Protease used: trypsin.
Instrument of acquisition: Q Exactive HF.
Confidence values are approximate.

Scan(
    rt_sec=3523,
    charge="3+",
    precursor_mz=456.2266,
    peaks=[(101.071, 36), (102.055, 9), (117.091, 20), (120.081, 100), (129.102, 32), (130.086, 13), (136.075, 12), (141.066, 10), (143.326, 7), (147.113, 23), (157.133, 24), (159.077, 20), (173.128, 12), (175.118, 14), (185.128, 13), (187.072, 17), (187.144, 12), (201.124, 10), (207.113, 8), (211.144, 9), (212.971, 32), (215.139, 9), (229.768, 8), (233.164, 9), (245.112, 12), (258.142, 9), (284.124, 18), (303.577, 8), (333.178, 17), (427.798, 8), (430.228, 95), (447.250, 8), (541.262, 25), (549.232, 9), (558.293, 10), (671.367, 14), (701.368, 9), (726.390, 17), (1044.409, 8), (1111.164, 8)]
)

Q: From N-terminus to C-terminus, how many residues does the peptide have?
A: The peptide is 12 residues long.

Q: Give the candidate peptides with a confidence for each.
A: GEQSFFLQPGEK 0.99

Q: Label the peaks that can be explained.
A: [(147.113, "y1 +K"), (333.178, "y3 +GE"), (430.228, "y4 +P"), (558.293, "y5 +Q"), (671.367, "y6 +L"), (187.072, "b2 +GE"), (549.232, "b5 +QSF"), (129.102, "y1-18"), (130.086, "y1-17"), (258.142, "y2-18"), (541.262, "y5-17"), (159.077, "a2"), (284.124, "int. PGE"), (101.071, "immonium Q"), (102.055, "immonium E"), (120.081, "immonium F")]

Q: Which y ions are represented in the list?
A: y1, y3, y4, y5 and y6.

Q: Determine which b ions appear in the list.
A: b2 and b5.